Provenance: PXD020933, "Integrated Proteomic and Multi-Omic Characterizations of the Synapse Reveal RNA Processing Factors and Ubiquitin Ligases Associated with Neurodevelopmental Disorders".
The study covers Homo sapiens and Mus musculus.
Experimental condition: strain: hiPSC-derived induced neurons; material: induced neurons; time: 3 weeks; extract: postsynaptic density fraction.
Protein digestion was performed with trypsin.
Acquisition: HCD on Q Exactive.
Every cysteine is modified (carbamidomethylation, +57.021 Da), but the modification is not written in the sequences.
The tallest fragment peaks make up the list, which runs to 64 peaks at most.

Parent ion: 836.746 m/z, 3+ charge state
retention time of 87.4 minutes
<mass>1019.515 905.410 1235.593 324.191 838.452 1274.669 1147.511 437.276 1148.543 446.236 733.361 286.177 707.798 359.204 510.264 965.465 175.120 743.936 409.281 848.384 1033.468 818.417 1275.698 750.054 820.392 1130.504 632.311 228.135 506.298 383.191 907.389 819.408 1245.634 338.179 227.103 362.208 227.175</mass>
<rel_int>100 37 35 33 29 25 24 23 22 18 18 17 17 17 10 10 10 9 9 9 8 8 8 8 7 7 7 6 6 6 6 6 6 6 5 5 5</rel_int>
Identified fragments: 175.120 = y1, 286.177 = b3, 359.204 = y3, 362.208 = internal-TLF, 446.236 = y4, 632.311 = y5, 733.361 = y6, 848.384 = y7, 905.410 = y8, 1033.468 = y9, 1147.511 = y10
Shortlist: {"LATLFGGPADTGFLNQGDTWSSPR": "fairly high"}
Modifications: none; Formula: C112H166N30O36; Matched intensity: 29%; Cleavages seen: 10 of 23; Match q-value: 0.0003; From protein: PH and SEC7 domain-containing protein 1 (PSD, A5PKW4); Protein positions: 203-226; Protein's organism: Homo sapiens